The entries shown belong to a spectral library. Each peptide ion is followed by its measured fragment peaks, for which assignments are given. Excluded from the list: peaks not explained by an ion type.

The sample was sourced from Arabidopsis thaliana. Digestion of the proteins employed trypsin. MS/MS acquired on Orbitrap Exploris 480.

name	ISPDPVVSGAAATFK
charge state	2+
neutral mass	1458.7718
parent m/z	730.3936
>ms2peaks
(120.081,88) imm(F)
(147.113,52) y1
(173.125,87) a2
(197.128,193) int(PV)
(201.121,92) b2
(213.087,317) int(PD)
(296.195,74) int(PVV)
(300.119,89) int(SPD)
(310.142,66) int(PDP)
(395.233,46) y3
(409.208,85) int(PDPV)
(466.268,44) y4
(508.279,40) int(PDPVV)
(537.307,45) y5
(608.339,34) y6
(665.363,177) y7
(734.387,29) y8-H2O
(752.394,527) y8
(851.464,597) y9
(950.534,128) y10
(1047.585,1000) y11
(1162.613,126) y12
(1259.668,174) y13
Probability: 0.99